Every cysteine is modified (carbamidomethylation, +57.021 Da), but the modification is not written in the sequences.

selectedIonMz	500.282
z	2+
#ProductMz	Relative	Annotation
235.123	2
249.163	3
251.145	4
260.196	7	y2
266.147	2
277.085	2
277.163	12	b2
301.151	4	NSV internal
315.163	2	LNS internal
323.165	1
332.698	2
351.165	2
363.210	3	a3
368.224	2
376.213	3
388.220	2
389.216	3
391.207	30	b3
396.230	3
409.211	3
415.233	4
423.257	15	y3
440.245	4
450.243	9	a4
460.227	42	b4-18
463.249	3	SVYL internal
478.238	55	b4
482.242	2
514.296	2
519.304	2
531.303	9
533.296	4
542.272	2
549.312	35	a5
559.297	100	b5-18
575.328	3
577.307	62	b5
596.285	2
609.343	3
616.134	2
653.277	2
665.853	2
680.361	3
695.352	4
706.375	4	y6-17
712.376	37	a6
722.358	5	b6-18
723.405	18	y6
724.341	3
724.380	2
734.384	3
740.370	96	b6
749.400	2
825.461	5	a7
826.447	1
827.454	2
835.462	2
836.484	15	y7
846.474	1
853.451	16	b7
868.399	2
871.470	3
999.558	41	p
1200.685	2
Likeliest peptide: (+26.02)-HLNSVYLK
ID confidence: 0.90
Calculated mass: 998.5549 Da
Matched intensity: 86%
Bond coverage: 7 of 7
Protein: CUB and zona pellucida-like domain-containing protein 1 (Cuzd1, P70412)
Taxon: Mus musculus
Neutral mass: 998.549 Da

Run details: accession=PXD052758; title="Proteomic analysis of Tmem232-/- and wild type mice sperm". The analysed material came from Mus musculus. Recorded for this sample: material: sperm from caudal epididymis; time: 8 weeks old; multiplexed genotypes: Tmem232 knockout and wild type. Enzyme: trypsin. Note that the instrument was timsTOF Pro. Fragment peaks have been charge-reduced to 1+ wherever their charge could be determined.